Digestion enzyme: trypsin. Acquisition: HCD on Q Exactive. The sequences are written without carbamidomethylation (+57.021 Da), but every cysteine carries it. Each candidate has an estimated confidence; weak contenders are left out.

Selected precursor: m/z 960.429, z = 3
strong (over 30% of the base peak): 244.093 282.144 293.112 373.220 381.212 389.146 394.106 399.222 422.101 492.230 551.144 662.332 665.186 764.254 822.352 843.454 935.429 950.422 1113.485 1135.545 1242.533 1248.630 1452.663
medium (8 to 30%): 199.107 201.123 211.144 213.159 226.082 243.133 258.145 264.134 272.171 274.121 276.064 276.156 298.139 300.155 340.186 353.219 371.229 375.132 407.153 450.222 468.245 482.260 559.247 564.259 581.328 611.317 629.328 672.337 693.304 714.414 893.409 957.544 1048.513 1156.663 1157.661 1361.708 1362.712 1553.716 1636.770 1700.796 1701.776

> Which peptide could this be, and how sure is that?
- CDYENVPTTVFTPLEYGACGLSEEK (0.99)

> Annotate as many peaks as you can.
764.254 = b6-17, 1452.663 = y13, 822.352 = y7, 950.422 = y9, 1113.485 = y10, 282.144 = internal PTT-18, 399.222 = internal VPTT, 492.230 = y4, 665.186 = b5-17, 1242.533 = y11, 662.332 = y6, 389.146 = internal YEN-18, 300.155 = internal PTT, 407.153 = internal YEN, 1700.796 = y15, 1553.716 = y14, 340.186 = internal PLE, 276.064 = b2, 276.156 = y2, 893.409 = y8, 258.145 = y2-18
Further peaks fit a co-eluting peptide: VLETPQEIHTVSSEAVSLLEEVITPR [z=3] - 213.159 = b2, 272.171 = y2, 373.220 = y3, 714.414 = y6, 843.454 = y7, 1156.663 = y10